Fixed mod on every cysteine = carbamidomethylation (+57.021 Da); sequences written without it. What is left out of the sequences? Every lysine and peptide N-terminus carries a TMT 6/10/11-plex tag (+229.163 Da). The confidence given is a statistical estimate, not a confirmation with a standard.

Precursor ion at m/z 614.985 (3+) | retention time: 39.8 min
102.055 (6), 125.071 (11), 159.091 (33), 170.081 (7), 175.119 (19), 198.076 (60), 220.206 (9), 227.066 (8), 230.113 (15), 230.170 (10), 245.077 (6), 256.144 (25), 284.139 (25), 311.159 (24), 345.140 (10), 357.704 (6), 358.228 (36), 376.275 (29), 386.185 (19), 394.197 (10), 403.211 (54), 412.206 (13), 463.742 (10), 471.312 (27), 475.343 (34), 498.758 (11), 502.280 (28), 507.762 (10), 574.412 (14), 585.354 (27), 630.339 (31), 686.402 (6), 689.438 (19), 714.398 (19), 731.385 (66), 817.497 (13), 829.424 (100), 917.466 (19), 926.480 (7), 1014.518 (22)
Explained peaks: y1 = 175.119 | y3 = 403.211 | y4 = 502.280 | y5 = 630.339 | y6 = 731.385 | y7 = 917.466 | y8 = 1014.518 | y8²⁺ = 507.762 | b1 = 358.228 | b2 = 471.312 | b3 = 585.354 | b4 = 714.398 | b5 = 829.424 | b6 = 926.480 | y3-NH3 = 386.185 | y8-H2O²⁺ = 498.758 | a4 = 686.402 | ED-H2O internal = 227.066 | TQ internal = 230.113 | ED internal = 245.077 | PW-CO internal = 256.144 | PW internal = 284.139 | Imm-E = 102.055 | Imm-W = 159.091 | intact tag = 230.170
ID: QLNEDPWTQVPMR (prob. 99%)
Mods: only the fixed ones | Molecular formula: C78[13C]4H128N21[15N]O24S | Monoisotopic mass: 1841.9297 Da | Matched intensity: 70% | Cleavages seen: 11 of 12 | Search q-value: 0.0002 | Species: Oceanidesulfovibrio marinus | Measured neutral mass: 1841.933 Da

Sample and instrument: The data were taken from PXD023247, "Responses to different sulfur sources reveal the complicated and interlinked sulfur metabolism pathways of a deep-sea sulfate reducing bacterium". The sample is from Oceanidesulfovibrio marinus. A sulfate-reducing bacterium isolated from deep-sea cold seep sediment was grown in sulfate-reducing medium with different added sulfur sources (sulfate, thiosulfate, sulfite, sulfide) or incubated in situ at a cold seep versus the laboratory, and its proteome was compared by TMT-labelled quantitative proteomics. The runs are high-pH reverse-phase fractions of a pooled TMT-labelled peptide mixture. The sample: run type: fraction series; strain: CS1; material: cells. Protease: trypsin. Instrument and fragmentation method: Q Exactive Plus, HCD.